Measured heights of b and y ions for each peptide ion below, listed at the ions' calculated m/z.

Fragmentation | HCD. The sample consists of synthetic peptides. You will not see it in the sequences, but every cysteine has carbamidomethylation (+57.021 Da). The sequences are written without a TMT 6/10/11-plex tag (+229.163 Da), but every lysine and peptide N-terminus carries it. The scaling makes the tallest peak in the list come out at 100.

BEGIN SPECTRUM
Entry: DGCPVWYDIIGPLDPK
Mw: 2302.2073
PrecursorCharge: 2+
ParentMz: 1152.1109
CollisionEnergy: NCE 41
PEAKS
345.197 / 7 (b1)
376.276 / 10 (y1)
402.219 / 6 (b2)
473.328 / 100 (y2)
562.249 / 27 (b3)
588.355 / 2 (y3)
659.302 / 9 (b4)
758.370 / 27 (b5)
798.492 / 3 (y5)
855.514 / 4 (y6)
944.450 / 10 (b6)
968.598 / 2 (y7)
1107.513 / 4 (b7)
1222.540 / 34 (b8)
1335.624 / 5 (b9)
1448.708 / 2 (b10)
END SPECTRUM

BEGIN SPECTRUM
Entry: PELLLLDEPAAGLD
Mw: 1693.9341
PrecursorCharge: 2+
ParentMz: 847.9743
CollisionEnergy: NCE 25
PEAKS
247.129 / 8 (y2)
304.150 / 5 (y3)
375.187 / 9 (y4)
456.266 / 2 (b2)
543.277 / 39 (y6)
569.350 / 5 (b3)
672.320 / 2 (y7)
682.434 / 17 (b4)
795.518 / 30 (b5)
900.431 / 2 (y9)
908.602 / 43 (b6)
1023.629 / 23 (b7)
1152.671 / 100 (b8)
1320.761 / 12 (b10)
1391.798 / 8 (b11)
1448.820 / 5 (b12)
END SPECTRUM

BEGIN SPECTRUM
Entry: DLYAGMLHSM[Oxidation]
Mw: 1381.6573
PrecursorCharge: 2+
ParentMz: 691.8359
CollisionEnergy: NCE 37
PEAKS
166.053 / 4 (y1)
253.085 / 9 (y2)
345.197 / 14 (b1)
390.144 / 11 (y3)
458.281 / 16 (b2)
503.228 / 1 (y4)
565.797 / 5 (b8++)
609.313 / 5 (b9++)
621.345 / 22 (b3)
692.382 / 21 (b4)
749.403 / 94 (b5)
880.444 / 100 (b6)
993.528 / 51 (b7)
END SPECTRUM

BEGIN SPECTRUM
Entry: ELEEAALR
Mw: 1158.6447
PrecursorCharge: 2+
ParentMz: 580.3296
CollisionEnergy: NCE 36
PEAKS
175.119 / 97 (y1)
288.203 / 5 (y2)
359.213 / 30 (b1)
430.277 / 41 (y4)
472.297 / 12 (b2)
559.320 / 28 (y5)
601.339 / 33 (b3)
688.362 / 14 (y6)
730.382 / 60 (b4)
801.419 / 100 (b5)
872.456 / 88 (b6)
985.540 / 25 (b7)
END SPECTRUM